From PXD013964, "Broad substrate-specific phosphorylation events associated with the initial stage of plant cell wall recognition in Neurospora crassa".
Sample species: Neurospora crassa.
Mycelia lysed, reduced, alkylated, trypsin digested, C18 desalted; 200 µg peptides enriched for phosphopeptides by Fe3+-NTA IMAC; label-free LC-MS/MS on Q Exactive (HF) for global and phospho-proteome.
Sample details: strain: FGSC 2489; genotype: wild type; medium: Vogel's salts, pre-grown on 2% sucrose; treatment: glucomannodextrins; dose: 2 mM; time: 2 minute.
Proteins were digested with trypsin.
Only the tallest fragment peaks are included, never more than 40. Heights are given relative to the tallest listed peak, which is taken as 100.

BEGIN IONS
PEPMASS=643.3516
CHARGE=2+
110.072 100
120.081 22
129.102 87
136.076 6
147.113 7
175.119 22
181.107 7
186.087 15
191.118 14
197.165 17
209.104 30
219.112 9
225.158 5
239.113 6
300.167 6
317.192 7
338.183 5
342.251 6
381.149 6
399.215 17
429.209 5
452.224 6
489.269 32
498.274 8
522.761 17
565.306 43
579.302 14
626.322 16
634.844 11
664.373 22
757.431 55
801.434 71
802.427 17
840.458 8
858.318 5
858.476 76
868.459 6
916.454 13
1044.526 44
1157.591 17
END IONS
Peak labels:
175.119,y1
338.183,y2
452.224,y3
565.306,y4
664.373,y5
801.434,y6
916.454,y7
1044.526,y9
522.761,y9^2
1157.591,y10
579.302,y10^2
225.158,b2-17
634.844,precursor-17^2
381.149,GADH internal
110.072,H immonium
136.076,Y immonium
Peptide call: KLGADHVINYR (near certain)
Modifications: none; Elemental formula: C57H92N18O16; Theoretical neutral mass: 1284.6939 Da; Mass error: -4.1 ppm; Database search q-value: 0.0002; Protein: Zinc-containing alcohol dehydrogenase (mig-6, Q7S0R4); Position in protein: 209-219; Organism: Neurospora crassa